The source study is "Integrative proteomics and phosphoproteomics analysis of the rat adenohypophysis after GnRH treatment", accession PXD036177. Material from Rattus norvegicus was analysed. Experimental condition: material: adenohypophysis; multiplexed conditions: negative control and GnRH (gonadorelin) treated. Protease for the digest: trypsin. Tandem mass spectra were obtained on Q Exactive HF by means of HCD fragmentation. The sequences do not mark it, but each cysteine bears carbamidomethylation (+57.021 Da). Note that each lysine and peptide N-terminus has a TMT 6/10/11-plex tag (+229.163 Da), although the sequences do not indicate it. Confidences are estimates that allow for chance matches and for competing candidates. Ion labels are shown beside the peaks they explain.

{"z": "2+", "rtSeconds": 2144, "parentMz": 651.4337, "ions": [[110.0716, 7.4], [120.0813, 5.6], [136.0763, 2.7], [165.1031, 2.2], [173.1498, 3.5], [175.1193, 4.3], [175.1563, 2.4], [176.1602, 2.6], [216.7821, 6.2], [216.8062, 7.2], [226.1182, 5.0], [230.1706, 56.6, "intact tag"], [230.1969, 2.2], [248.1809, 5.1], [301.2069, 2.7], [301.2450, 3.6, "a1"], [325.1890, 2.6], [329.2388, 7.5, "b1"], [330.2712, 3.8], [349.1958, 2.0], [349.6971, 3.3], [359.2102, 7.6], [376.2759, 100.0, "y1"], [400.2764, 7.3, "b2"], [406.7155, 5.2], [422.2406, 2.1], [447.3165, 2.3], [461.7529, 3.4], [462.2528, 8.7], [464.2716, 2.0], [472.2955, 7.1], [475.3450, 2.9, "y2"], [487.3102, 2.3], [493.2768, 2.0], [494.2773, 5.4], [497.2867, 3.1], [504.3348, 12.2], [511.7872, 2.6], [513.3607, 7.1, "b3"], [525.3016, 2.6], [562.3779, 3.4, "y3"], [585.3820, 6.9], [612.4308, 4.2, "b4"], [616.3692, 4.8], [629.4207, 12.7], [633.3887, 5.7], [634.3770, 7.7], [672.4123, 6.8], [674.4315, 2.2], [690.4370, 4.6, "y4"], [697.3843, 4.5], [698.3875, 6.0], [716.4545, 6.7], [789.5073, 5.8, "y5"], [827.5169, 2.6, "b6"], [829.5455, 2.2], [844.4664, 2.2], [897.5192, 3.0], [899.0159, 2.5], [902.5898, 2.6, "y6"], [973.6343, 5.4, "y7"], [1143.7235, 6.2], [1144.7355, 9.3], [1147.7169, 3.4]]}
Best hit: VAIVQSVK - confident, 99%
Precursor error: +3.4 ppm
Explained intensity: 48%
Bond coverage: 7 of 7
Observed mass: 1300.853 Da
Termini: one end was not made by the enzyme